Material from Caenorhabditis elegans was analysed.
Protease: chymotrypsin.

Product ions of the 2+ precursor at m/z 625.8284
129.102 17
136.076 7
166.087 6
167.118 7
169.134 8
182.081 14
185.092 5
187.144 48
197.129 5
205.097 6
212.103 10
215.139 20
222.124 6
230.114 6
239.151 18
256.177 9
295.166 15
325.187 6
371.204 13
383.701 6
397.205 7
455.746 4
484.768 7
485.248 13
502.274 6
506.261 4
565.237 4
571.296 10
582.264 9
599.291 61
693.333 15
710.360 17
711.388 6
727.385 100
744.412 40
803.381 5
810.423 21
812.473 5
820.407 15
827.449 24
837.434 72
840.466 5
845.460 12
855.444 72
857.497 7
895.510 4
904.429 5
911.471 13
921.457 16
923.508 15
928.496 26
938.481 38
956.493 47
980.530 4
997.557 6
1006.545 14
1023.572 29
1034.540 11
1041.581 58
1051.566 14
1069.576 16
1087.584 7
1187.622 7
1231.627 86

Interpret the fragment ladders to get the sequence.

Precursor record: m/z 625.8284 | charge 2+ | neutral mass 1249.642 Da.

Starting from a proton (1.007), the b series reads from the N-terminus:
b2 256.177: +255.170 = a gap, perhaps R + V
b3 371.204: +115.027 = D
b4 485.248: +114.044 = N
b5 599.291: +114.043 = N
b6 727.385: +128.094 = K
b7 855.444: +128.059 = Q
b8 956.493: +101.049 = T
b9 1069.576: +113.083 = L/I
Going from the last b ion to the whole peptide (MH+ minus water): 163.06 = Y

That gives {255.170}DNNKQTLY; these steps do not settle the rest. Any L could be I.

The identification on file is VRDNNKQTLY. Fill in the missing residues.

- VR: calculated 255.170, observed 255.170
Calculated mass 1249.641 Da; observed 1249.642 Da.

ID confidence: 99%
Matched peaks:
727.385	b6
855.444	b7
837.434	b7-H2O
599.291	b5
1041.581	a9
187.144	int. TL-CO
956.493	b8
938.481	b8-H2O
928.496	a8
827.449	a7
215.139	int. TL
239.151	b2-NH3
710.360	b6-NH3
1069.576	b9
295.166	y2
182.081	y1
1051.566	b9-H2O
371.204	b3
485.248	b4
212.103	int. QT-H2O
571.296	a5
256.177	b2
582.264	b5-NH3
136.076	imm. Y
230.114	int. QT
197.129	int. TL-H2O
506.261	y4-H2O